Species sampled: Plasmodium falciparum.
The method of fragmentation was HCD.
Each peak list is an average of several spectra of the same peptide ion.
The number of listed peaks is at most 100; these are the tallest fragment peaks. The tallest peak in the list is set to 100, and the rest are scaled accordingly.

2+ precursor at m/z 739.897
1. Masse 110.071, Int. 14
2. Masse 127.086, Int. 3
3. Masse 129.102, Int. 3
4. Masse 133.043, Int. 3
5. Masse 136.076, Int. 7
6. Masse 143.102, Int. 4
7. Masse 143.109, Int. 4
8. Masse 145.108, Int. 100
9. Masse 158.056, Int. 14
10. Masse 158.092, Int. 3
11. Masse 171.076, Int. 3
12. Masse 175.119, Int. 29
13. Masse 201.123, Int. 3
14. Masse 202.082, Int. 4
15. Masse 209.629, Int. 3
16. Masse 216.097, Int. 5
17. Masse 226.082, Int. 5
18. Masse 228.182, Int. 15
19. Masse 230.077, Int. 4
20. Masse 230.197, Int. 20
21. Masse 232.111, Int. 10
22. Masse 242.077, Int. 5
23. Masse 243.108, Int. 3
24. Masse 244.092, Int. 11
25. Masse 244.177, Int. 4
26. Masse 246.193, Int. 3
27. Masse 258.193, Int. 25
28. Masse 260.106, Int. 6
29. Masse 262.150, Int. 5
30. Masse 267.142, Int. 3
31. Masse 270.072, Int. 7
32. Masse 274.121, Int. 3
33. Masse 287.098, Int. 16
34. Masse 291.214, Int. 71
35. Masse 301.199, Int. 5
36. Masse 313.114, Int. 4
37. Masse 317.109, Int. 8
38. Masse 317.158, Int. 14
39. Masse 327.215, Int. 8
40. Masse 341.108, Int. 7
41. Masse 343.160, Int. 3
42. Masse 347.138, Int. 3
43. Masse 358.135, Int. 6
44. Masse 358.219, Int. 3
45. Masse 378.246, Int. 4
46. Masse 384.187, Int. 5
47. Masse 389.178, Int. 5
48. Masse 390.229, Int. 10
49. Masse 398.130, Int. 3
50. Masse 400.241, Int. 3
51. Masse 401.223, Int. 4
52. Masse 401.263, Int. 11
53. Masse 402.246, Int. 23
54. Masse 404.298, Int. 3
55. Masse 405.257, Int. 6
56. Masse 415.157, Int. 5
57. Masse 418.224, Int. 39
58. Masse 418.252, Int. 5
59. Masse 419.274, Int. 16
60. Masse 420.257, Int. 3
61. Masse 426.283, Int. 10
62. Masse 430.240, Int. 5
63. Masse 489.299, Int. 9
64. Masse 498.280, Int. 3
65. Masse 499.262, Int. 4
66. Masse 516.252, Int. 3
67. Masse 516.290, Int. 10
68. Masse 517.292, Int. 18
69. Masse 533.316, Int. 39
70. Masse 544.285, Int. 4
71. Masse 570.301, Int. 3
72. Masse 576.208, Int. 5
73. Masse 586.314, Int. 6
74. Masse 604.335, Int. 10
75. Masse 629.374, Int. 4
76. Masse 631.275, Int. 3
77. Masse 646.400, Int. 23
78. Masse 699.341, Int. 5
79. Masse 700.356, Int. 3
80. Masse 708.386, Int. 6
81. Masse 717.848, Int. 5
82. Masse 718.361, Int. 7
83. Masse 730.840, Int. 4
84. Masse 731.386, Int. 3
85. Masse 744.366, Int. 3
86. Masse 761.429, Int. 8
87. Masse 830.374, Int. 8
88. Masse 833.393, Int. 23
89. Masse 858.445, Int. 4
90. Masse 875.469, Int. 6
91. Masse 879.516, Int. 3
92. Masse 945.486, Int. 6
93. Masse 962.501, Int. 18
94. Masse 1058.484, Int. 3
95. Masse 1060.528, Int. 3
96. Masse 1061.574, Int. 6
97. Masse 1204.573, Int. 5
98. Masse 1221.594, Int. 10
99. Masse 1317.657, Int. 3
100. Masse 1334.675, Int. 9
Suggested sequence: [iTRAQ4plex]-IC[Carbamidomethyl]VSNDINQK[iTRAQ4plex]
Match confidence: almost certain, 99%
Other candidates: none in contention
Mods: an iTRAQ 4-plex tag on the N-terminus, carbamidomethylation on C2 and an iTRAQ 4-plex tag on K10
Calculated mass: 1477.7802 Da
Share of listed intensity explained: 61%
Backbone bonds with an ion: 9 of 9
Order not shown by the fragments: none
Ion assignments: 145.11 tag ion, 291.21 y1, 418.22 b2, 533.32 y3, 258.19 b1, 402.25 y2-NH3, 646.40 y4, 833.39 b6, 230.20 a1, 517.29 b3, 962.50 y7, 419.27 y2, 401.26 y2-H2O, 1221.59 y9, 232.11 internal-C[Carbamidomethyl]V-CO, 390.23 a2, 516.29 y3-NH3, 489.30 a3, 317.11 internal-SND, 761.43 y5, 718.36 b5, 945.49 y7-NH3, 875.47 y6, 1061.57 y8, 586.31 b4-H2O, 260.11 internal-C[Carbamidomethyl]V, 1204.57 y9-NH3, 858.45 y6-NH3, 629.37 y4-NH3, 230.08 internal-ND, 202.08 internal-SN, 700.36 b5-H2O, 731.39 precursor-NH3^2+, 133.04 imm C(cam), 343.16 internal-NDI, 1060.53 b8, 347.14 internal-C[Carbamidomethyl]VS, 243.11 internal-NQ